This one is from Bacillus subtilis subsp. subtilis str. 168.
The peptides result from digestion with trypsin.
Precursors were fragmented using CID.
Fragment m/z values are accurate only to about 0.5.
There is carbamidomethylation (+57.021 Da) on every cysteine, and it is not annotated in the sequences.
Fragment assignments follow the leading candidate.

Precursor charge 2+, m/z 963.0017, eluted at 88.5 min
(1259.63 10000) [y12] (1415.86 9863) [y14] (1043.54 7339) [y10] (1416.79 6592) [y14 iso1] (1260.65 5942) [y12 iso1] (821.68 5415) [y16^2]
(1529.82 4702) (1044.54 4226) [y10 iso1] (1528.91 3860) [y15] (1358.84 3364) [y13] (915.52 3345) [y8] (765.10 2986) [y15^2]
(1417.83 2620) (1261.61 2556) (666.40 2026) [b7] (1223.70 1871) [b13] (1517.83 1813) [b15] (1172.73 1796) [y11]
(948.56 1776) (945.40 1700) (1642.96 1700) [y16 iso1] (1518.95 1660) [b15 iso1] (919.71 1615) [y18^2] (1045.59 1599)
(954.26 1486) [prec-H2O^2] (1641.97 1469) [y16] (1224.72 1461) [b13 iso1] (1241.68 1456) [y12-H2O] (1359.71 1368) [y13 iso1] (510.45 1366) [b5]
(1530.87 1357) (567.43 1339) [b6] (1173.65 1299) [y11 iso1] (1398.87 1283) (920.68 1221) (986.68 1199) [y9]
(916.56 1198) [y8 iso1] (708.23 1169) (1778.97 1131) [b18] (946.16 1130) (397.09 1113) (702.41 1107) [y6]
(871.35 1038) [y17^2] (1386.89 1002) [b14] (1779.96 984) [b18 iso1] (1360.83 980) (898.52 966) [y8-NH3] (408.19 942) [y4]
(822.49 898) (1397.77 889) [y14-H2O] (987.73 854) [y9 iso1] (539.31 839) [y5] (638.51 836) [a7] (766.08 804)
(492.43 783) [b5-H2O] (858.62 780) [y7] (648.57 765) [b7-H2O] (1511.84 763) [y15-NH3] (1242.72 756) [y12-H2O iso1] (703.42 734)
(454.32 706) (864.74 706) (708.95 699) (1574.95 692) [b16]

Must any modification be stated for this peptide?
No, none to report.

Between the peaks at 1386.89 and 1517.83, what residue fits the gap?
Observed 130.94, residue mass 131.04, matched to methionine (M).

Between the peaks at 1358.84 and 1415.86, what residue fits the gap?
The difference is 57.02, which corresponds to glycine (G), residue mass 57.02.

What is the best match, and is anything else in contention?
SPVILGVSEGAGRYMGGFK (0.99)